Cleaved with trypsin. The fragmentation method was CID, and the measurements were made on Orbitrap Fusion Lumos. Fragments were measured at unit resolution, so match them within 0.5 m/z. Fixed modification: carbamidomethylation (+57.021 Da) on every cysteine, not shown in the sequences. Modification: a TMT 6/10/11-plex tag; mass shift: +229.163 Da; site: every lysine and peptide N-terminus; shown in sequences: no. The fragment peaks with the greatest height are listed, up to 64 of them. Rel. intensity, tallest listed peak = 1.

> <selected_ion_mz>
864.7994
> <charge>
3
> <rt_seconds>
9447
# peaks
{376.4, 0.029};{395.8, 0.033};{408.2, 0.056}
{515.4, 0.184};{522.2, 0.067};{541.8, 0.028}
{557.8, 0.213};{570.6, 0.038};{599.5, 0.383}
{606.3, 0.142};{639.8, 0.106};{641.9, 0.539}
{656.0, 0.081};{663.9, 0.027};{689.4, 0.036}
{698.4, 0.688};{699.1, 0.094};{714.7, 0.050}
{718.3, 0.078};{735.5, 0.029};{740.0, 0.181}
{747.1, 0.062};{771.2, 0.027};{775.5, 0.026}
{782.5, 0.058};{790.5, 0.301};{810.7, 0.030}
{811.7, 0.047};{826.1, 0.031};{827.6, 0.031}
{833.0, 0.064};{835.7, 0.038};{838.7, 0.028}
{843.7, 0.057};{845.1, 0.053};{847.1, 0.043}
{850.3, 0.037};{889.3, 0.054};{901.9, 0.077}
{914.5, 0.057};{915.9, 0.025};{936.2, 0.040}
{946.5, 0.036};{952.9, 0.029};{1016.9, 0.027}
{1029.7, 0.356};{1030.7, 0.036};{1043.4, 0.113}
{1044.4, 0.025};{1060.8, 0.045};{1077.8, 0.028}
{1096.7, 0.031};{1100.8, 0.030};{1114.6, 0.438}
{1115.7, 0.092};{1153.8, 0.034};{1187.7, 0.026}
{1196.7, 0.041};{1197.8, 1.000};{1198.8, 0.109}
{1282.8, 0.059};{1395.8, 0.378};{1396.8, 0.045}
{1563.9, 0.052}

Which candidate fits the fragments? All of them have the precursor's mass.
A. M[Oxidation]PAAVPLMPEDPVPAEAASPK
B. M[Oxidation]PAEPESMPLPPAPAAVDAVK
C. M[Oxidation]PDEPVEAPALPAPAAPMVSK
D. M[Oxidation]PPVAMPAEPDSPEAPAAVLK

Pick C, M[Oxidation]PDEPVEAPALPAPAAPMVSK. Count the b and y ions that match: 4 for A, 4 for B, 19 for C and 4 for D.

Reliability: 0.99
Marked peaks:
- 376.4: y1+
- 395.8: y5++
- 515.4: y8++
- 557.8: b8++
- 599.5: y10++
- 606.3: b9++
- 641.9: b10++
- 656.0: y11++
- 689.4: b11-H2O++
- 698.4: b11++
- 718.3: b4+
- 740.0: y13++
- 747.1: b12++
- 775.5: y14++
- 782.5: b13++
- 790.5: y5+
- 914.5: b6+
- 1029.7: y8+
- 1030.7: y8+ M+1
- 1043.4: b7+
- 1044.4: b7+ M+1
- 1100.8: y9+
- 1114.6: b8+
- 1115.7: b8+ M+1
- 1197.8: y10+
- 1198.8: y10+ M+1
- 1282.8: b10+
- 1395.8: b11+
- 1396.8: b11+ M+1
- 1563.9: b13+